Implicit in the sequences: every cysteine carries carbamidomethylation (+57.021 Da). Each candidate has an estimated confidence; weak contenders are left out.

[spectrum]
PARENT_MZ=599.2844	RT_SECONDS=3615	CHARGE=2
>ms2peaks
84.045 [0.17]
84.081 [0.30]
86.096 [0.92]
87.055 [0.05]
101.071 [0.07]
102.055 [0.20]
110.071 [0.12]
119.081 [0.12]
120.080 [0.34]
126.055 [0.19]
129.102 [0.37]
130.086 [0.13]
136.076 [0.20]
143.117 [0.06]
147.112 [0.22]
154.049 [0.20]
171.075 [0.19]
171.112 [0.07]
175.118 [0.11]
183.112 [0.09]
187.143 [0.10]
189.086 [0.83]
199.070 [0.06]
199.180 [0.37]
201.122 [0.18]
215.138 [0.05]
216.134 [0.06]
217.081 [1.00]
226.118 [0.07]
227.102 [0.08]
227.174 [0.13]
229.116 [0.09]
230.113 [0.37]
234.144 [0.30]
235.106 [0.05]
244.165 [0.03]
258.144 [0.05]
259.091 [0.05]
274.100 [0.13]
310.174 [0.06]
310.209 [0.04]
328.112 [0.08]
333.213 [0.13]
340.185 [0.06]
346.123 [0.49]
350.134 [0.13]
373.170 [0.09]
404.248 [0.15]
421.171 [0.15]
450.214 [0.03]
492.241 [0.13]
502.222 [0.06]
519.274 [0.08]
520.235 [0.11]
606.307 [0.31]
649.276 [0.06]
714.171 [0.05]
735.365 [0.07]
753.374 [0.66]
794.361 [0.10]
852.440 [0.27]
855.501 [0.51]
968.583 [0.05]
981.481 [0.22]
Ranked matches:
1) SEEVFSDAVSK | 0.99
PTMs: none | Theoretical neutral mass: 1196.5561 Da | Error: -1.5 ppm | Cleavages seen: 9 of 10 | Protein: ADCK (MEDL_39351, A0A8S3SXF7) | Residues: 164-174 | Taxon: Mytilus edulis | Neutral mass: 1196.554 Da | Order not shown by the fragments: S1-E2
Assigned peaks: 147.112 [y1 +K] | 234.144 [y2 +S] | 333.213 [y3 +V] | 404.248 [y4 +A] | 519.274 [y5 +D] | 606.307 [y6 +S] | 753.374 [y7 +F] | 852.440 [y8 +V] | 981.481 [y9 +E] | 217.081 [b2 +SE] | 346.123 [b3 +E] | 129.102 [y1-H2O] | 130.086 [y1-NH3] | 216.134 [y2-H2O] | 735.365 [y7-H2O] | 199.070 [b2-H2O] | 328.112 [b3-H2O] | 189.086 [a2] | 143.117 [internal AV-CO] | 171.112 [internal AV] | 201.122 [internal EV-CO] | 229.116 [internal EV] | 235.106 [internal FS] | 258.144 [internal AVS] | 259.091 [internal EE] | 274.100 [internal SDA] | 350.134 [internal FSD] | 373.170 [internal SDAV] | 421.171 [internal FSDA] | 84.045 [imm. E-H2O] | 84.081 [imm. K-NH3] | 102.055 [imm. E] | 120.080 [imm. F]

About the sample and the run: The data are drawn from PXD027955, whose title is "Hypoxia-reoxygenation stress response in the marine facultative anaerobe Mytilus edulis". Derived from Mytilus edulis. The sample: material: digestive gland mitochondria; extract: phosphoprotein enrichment; treatment: hypoxia-reoxygenation (10 min anoxia, 15 min reoxygenation). The digesting enzyme was trypsin. The measurements were made on Q Exactive.